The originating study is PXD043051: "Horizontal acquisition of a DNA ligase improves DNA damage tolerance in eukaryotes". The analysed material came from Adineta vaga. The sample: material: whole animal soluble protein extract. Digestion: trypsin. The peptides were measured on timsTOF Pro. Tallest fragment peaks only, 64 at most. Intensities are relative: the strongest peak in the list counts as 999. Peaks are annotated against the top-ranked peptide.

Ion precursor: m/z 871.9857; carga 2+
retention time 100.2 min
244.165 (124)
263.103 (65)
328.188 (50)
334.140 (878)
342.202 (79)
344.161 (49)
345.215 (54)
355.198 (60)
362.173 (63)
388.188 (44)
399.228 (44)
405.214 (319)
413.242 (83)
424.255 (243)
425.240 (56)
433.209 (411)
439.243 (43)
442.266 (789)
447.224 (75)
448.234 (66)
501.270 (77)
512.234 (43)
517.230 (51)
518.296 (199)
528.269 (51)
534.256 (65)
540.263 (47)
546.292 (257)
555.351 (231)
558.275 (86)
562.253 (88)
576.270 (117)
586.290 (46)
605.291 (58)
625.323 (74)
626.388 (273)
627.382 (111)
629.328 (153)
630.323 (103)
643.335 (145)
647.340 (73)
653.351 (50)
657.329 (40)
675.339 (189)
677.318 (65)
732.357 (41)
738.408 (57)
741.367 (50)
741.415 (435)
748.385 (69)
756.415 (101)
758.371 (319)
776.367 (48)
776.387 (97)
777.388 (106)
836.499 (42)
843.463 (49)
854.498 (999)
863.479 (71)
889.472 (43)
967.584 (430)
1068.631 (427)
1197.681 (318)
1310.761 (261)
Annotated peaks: 244.17: y(2); 263.10: internal-FD; 328.19: y(3)-NH3; 334.14: b(3); 342.20: internal-VLE; 345.22: y(3); 362.17: internal-FDV; 405.21: a(4); 413.24: internal-ILDA; 424.26: y(4)-H2O; 425.24: y(4)-NH3; 433.21: b(4); 442.27: y(4); 518.30: a(5); 546.29: b(5); 555.35: y(5); 626.39: y(6); 647.34: a(6); 657.33: b(6)-H2O; 675.34: b(6); 741.42: y(7); 748.39: a(7); 758.37: b(7)-H2O; 776.39: b(7); 854.50: y(8); 863.48: precursor-NH3^2; 889.47: b(8); 967.58: y(9); 1068.63: y(10); 1197.68: y(11); 1310.76: y(12)
Likeliest peptide: AFDVLETILDAIPTPK (0.99)
Molecular formula: C81H131N17O25 | Mass error: +3.8 ppm | Cleavages seen: 12 of 15